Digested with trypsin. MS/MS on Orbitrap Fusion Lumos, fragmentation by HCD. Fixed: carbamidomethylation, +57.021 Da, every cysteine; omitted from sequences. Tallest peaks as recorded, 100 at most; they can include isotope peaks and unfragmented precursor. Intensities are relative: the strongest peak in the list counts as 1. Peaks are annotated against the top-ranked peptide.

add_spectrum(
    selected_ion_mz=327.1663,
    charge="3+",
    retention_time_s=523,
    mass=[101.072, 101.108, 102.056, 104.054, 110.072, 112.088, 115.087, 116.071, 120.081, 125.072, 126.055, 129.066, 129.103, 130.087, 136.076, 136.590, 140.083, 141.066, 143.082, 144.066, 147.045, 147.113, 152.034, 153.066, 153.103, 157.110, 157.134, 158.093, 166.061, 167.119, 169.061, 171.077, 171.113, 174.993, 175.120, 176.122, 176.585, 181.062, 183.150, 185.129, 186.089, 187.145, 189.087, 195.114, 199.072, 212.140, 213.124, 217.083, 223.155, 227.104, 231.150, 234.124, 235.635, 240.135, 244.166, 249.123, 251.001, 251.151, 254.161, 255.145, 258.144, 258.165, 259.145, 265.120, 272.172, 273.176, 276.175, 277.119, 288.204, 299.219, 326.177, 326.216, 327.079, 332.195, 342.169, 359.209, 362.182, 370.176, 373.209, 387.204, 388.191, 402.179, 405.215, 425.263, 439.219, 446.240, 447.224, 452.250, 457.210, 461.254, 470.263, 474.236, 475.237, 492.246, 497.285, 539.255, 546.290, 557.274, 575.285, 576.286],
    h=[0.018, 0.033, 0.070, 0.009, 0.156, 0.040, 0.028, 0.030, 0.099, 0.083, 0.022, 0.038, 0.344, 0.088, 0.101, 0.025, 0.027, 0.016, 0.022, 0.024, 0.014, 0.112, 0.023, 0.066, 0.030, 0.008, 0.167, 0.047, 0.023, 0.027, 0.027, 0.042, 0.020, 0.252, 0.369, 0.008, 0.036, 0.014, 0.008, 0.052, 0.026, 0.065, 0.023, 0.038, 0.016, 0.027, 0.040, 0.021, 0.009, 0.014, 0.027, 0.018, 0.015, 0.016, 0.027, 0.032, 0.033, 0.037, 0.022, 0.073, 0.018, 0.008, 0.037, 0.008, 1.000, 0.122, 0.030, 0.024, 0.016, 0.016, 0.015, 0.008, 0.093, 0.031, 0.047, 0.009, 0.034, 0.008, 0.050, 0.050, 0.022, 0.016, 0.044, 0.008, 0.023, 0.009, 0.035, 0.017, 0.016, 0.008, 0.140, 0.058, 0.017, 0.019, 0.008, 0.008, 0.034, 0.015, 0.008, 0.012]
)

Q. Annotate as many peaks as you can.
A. [(175.120, "y1 +R"), (272.172, "y2 +P"), (136.590, "y2^2"), (387.204, "y3 +D"), (575.285, "y5 +ST"), (276.175, "b2 +KF"), (405.215, "b3 +E"), (492.246, "b4 +S"), (157.110, "y1-H2O"), (158.093, "y1-NH3"), (254.161, "y2-H2O"), (255.145, "y2-NH3"), (370.176, "y3-NH3"), (557.274, "y5-H2O"), (259.145, "b2-NH3"), (388.191, "b3-NH3"), (474.236, "b4-H2O"), (101.108, "a1"), (102.056, "imm E"), (112.088, "imm R-NH3"), (120.081, "imm F"), (176.122, "y1 iso1"), (273.176, "y2 iso1"), (475.237, "b4-H2O iso1")]

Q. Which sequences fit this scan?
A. KFESTDPR - 99%

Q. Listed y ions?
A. y1, y2, y3 and y5.

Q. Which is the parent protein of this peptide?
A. Nuclear pore complex protein Nup93 (NUP93, Q8N1F7), residues 538 to 545.

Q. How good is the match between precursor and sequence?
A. With a calculated m/z of 327.1663, the error comes to 0.0 ppm.

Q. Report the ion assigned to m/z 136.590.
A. That peak, m/z 136.590, is y2^2: the last 2 residues (PR), charge 2+.